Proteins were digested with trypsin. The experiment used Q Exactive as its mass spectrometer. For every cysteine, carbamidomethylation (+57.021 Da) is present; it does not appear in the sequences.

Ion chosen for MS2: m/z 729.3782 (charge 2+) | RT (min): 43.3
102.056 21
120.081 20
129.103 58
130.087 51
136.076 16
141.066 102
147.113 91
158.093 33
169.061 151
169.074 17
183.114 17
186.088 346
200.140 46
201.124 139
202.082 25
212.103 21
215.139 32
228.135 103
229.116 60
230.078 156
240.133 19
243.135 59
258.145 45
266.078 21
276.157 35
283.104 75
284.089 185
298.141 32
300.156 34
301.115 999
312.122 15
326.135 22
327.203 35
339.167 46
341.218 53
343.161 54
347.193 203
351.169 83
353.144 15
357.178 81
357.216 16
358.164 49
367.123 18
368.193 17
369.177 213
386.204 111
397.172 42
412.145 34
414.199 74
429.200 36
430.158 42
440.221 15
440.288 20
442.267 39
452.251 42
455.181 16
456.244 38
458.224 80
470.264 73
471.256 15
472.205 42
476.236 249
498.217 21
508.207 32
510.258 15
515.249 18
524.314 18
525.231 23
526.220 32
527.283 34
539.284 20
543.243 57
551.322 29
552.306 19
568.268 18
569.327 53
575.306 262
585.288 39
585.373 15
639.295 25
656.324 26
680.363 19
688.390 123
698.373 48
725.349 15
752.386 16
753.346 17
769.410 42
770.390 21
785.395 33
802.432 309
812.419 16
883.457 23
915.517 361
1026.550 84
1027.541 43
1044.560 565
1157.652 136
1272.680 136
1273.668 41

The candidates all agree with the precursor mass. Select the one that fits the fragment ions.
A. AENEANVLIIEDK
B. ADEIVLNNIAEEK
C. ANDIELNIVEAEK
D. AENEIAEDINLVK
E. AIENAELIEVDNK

The answer is C. Matching the b and y ions to the spectrum gives 1 for A, 4 for B, 17 for C, 1 for D and 1 for E.

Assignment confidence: near certain
Annotated peaks: 102.06 is immonium E; 129.10 is y1-H2O+; 130.09 is y1-NH3+; 147.11 is y1+; 158.09 is a2+; 169.06 is b2-NH3+; 186.09 is b2+; 200.14 is internal LN-CO; 202.08 is internal ND-CO; 215.14 is internal IE-CO; 228.14 is internal LN; 230.08 is internal ND; 243.14 is internal IE; 258.15 is y2-H2O+; 276.16 is y2+; 283.10 is b3-H2O+; 284.09 is b3-NH3+; 300.16 is internal VEA; 301.12 is b3+; 327.20 is internal NIV; 339.17 is internal ELN-H2O; 341.22 is internal LNI; 343.16 is internal NDI; 347.19 is y3+; 357.18 is internal ELN; 358.16 is internal DIE; 386.20 is a4+; 397.17 is b4-NH3+; 414.20 is b4+; 429.20 is internal VEAE; 440.29 is internal LNIV; 456.24 is internal NIVE; 458.22 is y4-H2O+; 470.26 is internal IELN; 472.21 is internal NDIE; 476.24 is y4+; 515.25 is a5+; 525.23 is b5-H2O+; 526.22 is b5-NH3+; 543.24 is b5+; 575.31 is y5+; 639.30 is b6-NH3+; 656.32 is b6+; 688.39 is y6+; 753.35 is b7-NH3+; 802.43 is y7+; 883.46 is b8+; 915.52 is y8+; 1026.55 is y9-H2O+; 1027.54 is y9-NH3+; 1044.56 is y9+; 1157.65 is y10+; 1272.68 is y11+